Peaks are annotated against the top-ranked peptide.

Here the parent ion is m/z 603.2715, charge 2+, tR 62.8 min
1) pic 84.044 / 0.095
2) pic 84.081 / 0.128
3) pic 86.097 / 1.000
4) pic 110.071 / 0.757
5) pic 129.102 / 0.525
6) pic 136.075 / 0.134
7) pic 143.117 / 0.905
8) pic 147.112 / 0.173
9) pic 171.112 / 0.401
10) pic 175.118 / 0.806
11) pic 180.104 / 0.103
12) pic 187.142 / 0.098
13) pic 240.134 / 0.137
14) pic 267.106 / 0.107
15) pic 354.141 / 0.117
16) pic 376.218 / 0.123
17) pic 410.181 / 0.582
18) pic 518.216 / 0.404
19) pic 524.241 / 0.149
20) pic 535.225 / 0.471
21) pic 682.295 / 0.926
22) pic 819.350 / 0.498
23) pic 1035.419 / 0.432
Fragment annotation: 175.118 y1+ +R | 535.225 y4+ +NMD | 682.295 y5+ +F | 819.350 y6+ +H | 410.181 y6++ | 1035.419 y8+ +SE | 518.216 y8++ | 171.112 b2+ +GL | 524.241 b5+ +SEH | 240.134 b3-H2O+ | 143.117 a2+ | 267.106 internal EH | 354.141 internal SEH | 84.044 imm E-H2O | 86.097 imm L/I | 110.071 imm H
Assignment: GLSEHFNMDR
P(correct): 0.99
Modifications: none
Chemical formula: C50H76N16O17S
Error: -0.9 ppm
Share of listed intensity explained: 86%
Cleavages seen: 5 of 9
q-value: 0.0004
Protein match: Serine palmitoyltransferase 1 (LCB1, P25045)
Protein's organism: Saccharomyces cerevisiae

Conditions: The sample analysed here came from Saccharomyces cerevisiae. Conditions of this sample: material: whole cell lysate, affinity pulldown eluate; medium: YPD; time: mid-exponential phase. Peptides were produced with trypsin as the protease. Spectra were acquired on Q Exactive.